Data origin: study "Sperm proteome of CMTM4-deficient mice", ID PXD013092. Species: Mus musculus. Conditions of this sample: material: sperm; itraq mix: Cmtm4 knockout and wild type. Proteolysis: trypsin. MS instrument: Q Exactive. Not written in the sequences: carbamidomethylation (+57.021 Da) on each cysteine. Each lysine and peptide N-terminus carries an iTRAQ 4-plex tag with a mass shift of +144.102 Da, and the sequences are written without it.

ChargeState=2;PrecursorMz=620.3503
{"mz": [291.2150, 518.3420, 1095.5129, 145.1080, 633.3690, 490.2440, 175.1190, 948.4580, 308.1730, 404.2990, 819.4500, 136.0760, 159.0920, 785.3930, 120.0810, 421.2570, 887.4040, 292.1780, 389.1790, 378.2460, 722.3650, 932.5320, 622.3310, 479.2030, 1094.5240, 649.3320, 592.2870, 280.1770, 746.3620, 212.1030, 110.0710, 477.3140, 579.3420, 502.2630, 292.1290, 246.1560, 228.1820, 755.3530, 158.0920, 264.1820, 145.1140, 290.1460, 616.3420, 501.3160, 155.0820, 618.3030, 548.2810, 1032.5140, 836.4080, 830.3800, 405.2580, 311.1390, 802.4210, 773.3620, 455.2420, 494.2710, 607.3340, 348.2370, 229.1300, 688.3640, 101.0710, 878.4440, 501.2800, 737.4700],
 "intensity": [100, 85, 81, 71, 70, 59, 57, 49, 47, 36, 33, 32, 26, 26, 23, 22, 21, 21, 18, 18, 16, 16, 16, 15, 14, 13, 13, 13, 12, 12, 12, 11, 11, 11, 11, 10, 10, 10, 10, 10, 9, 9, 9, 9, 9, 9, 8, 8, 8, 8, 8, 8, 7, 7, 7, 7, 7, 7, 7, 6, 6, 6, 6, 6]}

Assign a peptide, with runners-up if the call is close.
{"YLWN[Deamidated]NIK": 0.99}

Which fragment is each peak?
mz,ion
136.08,immonium Y
145.11,tag ion
159.09,immonium W
280.18,a1
291.22,y1
308.17,b1
404.30,y2
421.26,b2
501.32,y3-NH3
518.34,y3
579.34,a3
607.33,b3
616.34,y4-NH3
633.37,y4
722.37,b4
802.42,y5-NH3
819.45,y5
836.41,b5
932.53,y6

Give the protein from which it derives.
Calpain small subunit 1 (Capns1, O88456), residues 166 to 172; number of other genes with the same peptide: 1.